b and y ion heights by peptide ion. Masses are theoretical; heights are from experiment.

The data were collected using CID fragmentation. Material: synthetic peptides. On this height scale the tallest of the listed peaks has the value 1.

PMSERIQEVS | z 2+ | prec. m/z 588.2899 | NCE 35
205.118 / 0.02 (y2+)
316.133 / 0.02 (b3+)
334.161 / 0.02 (y3+)
421.713 / 0.03 (b7++)
445.175 / 0.02 (b4+)
462.219 / 0.02 (y4+)
486.234 / 0.29 (b8++)
535.769 / 1.00 (b9++)
601.276 / 0.02 (b5+)
714.360 / 0.06 (b6+)
731.405 / 0.01 (y6+)
842.419 / 0.11 (b7+)
860.447 / 0.01 (y7+)
971.461 / 0.09 (b8+)

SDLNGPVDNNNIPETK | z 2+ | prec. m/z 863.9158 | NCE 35
248.160 / 0.03 (y2+)
430.193 / 0.02 (b4+)
474.256 / 1.00 (y4+)
487.215 / 0.02 (b5+)
587.340 / 0.04 (y5+)
620.812 / 0.02 (y11++)
649.323 / 0.03 (y12++)
683.336 / 0.02 (b7+)
701.383 / 0.02 (y6+)
706.344 / 0.08 (y13++)
762.886 / 0.08 (y14++)
798.363 / 0.04 (b8+)
815.426 / 0.03 (y7+)
912.406 / 0.02 (b9+)
929.469 / 0.06 (y8+)
1026.449 / 0.01 (b10+)
1044.496 / 0.12 (y9+)
1140.492 / 0.03 (b11+)
1240.617 / 0.11 (y11+)
1253.576 / 0.68 (b12+)
1297.638 / 0.12 (y12+)
1479.671 / 0.02 (b14+)
1580.719 / 0.01 (b15+)

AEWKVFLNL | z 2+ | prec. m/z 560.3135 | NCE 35
201.087 / 0.23 (b2+)
246.145 / 0.25 (y2+)
359.229 / 0.30 (y3+)
367.234 / 0.01 (y6++)
387.166 / 0.12 (b3+)
437.745 / 0.04 (b7++)
460.274 / 0.18 (y7++)
494.766 / 0.85 (b8++)
506.297 / 0.27 (y4+)
515.261 / 0.16 (b4+)
524.795 / 0.08 (y8++)
605.366 / 0.11 (y5+)
614.330 / 0.36 (b5+)
733.461 / 0.23 (y6+)
761.398 / 0.54 (b6+)
874.482 / 0.71 (b7+)
919.540 / 1.00 (y7+)
988.525 / 0.19 (b8+)

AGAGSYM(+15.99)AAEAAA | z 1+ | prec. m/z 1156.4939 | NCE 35
650.281 / 0.04 (y7+)
654.255 / 0.01 (b7+)
725.292 / 0.07 (b8+)
796.329 / 0.10 (b9+)
925.372 / 0.33 (b10+)
957.398 / 0.03 (y10+)
996.409 / 0.53 (b11+)
1028.435 / 0.01 (y11+)
1067.446 / 1.00 (b12+)
1085.457 / 0.01 (y12+)

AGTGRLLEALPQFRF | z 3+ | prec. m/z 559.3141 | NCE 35
347.687 / 0.53 (y5++)
399.727 / 0.01 (b8++)
404.229 / 0.03 (y6++)
435.246 / 0.22 (b9++)
439.748 / 0.01 (y7++)
469.256 / 0.09 (y3+)
491.788 / 0.92 (b10++)
504.269 / 0.06 (y8++)
540.314 / 0.02 (b11++)
597.314 / 0.03 (y4+)
604.343 / 0.02 (b12++)
669.404 / 0.01 (b7+)
677.878 / 0.01 (b13++)
694.367 / 1.00 (y5+)
695.404 / 0.35 (y11++)
755.928 / 0.09 (b14++)
774.438 / 0.01 (y13++)
798.447 / 0.02 (b8+)
807.451 / 0.02 (y6+)
869.484 / 0.11 (b9+)
878.488 / 0.01 (y7+)
982.568 / 0.15 (b10+)

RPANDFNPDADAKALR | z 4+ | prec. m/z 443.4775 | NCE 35
254.161 / 0.02 (b2+)
277.638 / 0.03 (b5++)
279.690 / 0.11 (y5++)
319.510 / 0.21 (y9+++)
337.203 / 0.27 (y6++)
351.172 / 0.27 (b6++)
357.524 / 0.09 (y10+++)
406.547 / 0.05 (y11+++)
408.193 / 0.32 (b7++)
430.235 / 0.01 (y8++)
478.762 / 1.00 (y9++)
506.583 / 0.03 (y14+++)
535.783 / 0.63 (y10++)
554.268 / 0.15 (b5+)
607.265 / 0.03 (b11++)
609.317 / 0.03 (y11++)
701.337 / 0.04 (b6+)
815.379 / 0.03 (b7+)

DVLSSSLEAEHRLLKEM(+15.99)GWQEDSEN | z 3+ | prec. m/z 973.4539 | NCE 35
328.187 / 0.04 (b3+)
349.135 / 0.02 (y3+)
415.219 / 0.04 (b4+)
464.162 / 0.02 (y4+)
502.251 / 0.02 (b5+)
589.283 / 0.02 (b6+)
593.205 / 0.03 (y5+)
662.828 / 0.07 (b12++)
684.772 / 0.03 (y11++)
702.367 / 0.02 (b7+)
719.370 / 0.12 (b13++)
721.263 / 0.05 (y6+)
741.314 / 0.01 (y12++)
775.912 / 0.29 (b14++)
797.856 / 0.04 (y13++)
831.409 / 0.07 (b8+)
839.960 / 0.10 (b15++)
875.907 / 0.08 (y14++)
902.447 / 0.57 (b9+)
904.481 / 0.10 (b16++)
907.343 / 0.20 (y7+)
944.436 / 0.16 (y15++)
964.364 / 0.06 (y8+)
1006.510 / 0.05 (b18++)
1008.958 / 0.07 (y16++)
1031.489 / 0.03 (b10+)
1044.476 / 0.26 (y17++)
1099.549 / 0.32 (b19++)
1108.997 / 0.27 (y18++)
1111.400 / 0.07 (y9+)
1163.578 / 0.29 (b20++)
1165.540 / 0.26 (y19++)
1168.548 / 0.10 (b11+)
1209.056 / 0.35 (y20++)
1228.100 / 0.24 (b21++)
1240.442 / 0.05 (y10+)
1252.572 / 0.48 (y21++)
1285.613 / 0.41 (b22++)
1296.088 / 1.00 (y22++)
1324.649 / 0.02 (b12+)
1329.129 / 0.15 (b23++)
1352.630 / 0.62 (y23++)
1368.537 / 0.07 (y11+)
1393.651 / 0.20 (b24++)
1437.733 / 0.01 (b13+)
1481.621 / 0.02 (y12+)
1550.817 / 0.01 (b14+)
1594.705 / 0.01 (y13+)

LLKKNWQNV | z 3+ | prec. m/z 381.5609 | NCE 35
118.086 / 0.02 (y1+)
227.175 / 0.01 (b2+)
232.129 / 0.01 (y2+)
355.270 / 0.02 (b3+)
456.277 / 0.03 (b7++)
458.754 / 0.03 (y7++)
513.298 / 1.00 (b8++)
515.296 / 0.03 (y8++)